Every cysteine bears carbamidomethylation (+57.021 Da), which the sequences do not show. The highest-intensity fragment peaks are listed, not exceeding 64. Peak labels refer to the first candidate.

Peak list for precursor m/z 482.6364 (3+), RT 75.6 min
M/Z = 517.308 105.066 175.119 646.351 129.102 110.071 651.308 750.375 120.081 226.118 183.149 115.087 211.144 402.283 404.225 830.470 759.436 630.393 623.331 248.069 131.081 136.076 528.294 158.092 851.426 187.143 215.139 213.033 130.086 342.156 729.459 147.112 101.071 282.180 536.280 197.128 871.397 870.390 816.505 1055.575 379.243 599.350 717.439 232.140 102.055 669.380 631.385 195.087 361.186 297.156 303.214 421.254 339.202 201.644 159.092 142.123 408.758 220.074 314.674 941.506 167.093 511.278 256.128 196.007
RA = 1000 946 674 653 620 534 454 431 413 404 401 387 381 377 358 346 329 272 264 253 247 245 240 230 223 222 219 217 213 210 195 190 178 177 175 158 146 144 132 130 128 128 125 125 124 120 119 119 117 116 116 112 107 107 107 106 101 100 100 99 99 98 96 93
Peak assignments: [(101.071, "immonium Q"), (110.071, "immonium H"), (158.092, "y1-17"), (175.119, "y1"), (232.140, "y2"), (339.202, "int. PIQ"), (379.243, "b3"), (404.225, "y4"), (408.758, "b7^2"), (517.308, "y5"), (630.393, "y6"), (717.439, "b6"), (729.459, "y7"), (816.505, "b7")]
Best match: KHIPIQVILATGR
Confidence in the match: almost certain
Modifications: none; Formula: C66H116N20O16; Precursor mass error: -0.3 ppm; Bond coverage: 7 of 12; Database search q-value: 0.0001; Neutral mass: 1444.887 Da

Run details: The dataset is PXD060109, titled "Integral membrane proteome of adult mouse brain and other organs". Sample organism: Mus musculus. Sample details: genotype: wild type; material: kidney; extract: integral membrane fraction (carbonate-extracted); time: adult. Proteolysis was carried out with trypsin.